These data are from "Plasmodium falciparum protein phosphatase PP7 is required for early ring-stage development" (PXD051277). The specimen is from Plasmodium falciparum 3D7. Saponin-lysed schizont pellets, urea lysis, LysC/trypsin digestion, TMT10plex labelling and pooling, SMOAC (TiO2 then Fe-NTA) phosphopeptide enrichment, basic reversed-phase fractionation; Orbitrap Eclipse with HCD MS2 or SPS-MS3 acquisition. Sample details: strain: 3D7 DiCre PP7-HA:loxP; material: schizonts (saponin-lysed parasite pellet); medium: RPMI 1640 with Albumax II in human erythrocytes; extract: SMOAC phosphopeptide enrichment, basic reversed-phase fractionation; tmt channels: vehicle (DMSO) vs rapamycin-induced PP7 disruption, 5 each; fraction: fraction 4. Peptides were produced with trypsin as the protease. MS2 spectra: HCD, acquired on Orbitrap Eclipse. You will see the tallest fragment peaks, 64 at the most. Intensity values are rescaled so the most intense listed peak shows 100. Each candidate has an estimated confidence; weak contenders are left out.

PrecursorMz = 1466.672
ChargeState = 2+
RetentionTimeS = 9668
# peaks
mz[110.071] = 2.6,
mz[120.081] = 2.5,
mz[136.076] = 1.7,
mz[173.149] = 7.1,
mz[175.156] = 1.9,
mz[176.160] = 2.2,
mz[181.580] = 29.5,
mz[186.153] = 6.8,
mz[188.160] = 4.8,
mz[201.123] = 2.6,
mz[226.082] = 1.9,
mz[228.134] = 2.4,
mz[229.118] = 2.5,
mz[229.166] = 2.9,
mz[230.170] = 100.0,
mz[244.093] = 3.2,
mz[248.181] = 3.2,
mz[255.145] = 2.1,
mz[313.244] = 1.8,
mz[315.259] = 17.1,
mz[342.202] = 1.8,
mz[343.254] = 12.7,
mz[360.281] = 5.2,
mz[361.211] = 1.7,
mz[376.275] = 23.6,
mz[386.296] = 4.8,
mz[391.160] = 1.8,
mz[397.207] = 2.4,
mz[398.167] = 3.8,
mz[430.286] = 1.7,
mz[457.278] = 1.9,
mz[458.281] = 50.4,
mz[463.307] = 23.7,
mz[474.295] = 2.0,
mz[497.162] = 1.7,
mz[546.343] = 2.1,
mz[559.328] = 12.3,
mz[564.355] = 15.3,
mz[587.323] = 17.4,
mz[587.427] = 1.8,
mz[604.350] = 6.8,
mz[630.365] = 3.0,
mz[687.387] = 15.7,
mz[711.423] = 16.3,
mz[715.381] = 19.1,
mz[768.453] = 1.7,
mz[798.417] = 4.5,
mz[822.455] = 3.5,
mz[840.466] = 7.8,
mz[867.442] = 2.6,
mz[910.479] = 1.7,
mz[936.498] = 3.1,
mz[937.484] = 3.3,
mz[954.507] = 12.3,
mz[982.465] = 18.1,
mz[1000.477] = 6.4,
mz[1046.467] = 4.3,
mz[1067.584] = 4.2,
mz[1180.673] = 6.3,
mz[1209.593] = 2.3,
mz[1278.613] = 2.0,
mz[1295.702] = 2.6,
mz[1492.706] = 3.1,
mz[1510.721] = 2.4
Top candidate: [TMT6plex]-IDEQM[Oxidation]S[Phospho]DINS[Phospho]VDLINEFTSK[TMT6plex]
Confidence in the match: high
Calculated monoisotopic mass: 2931.3267 Da
Cleavages seen: 13 of 19
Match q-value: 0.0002
Source protein: Serine/threonine-protein phosphatase (PF3D7_1018200, C6S3C9)
Protein positions: 2066-2085
Neutral mass: 2931.329 Da
Order not shown by the fragments: M5-V11
Peak annotations: 230.17 cleaved tag, 458.28 b2, 463.31 y2, 376.28 y1, 715.38 b4, 587.32 b3, 315.26 a1, 711.42 y4, 687.39 a4, 564.36 y3, 343.25 b1, 559.33 a3, 954.51 y6, 840.47 y5, 1180.67 y8, 798.42 b5-CH4SO, 1046.47 b7-H3PO4, 1067.58 y7, 822.46 y5-H2O, 937.48 y6-NH3, 244.09 internal-NE, 936.50 y6-H2O, 1295.70 y9, 201.12 internal-DI-CO, 229.12 internal-DI, 120.08 imm F, 228.13 internal-IN, 546.34 y3-H2O, 226.08 internal-NE-H2O, 391.16 internal-NEF, 342.20 internal-DLI, 430.29 a2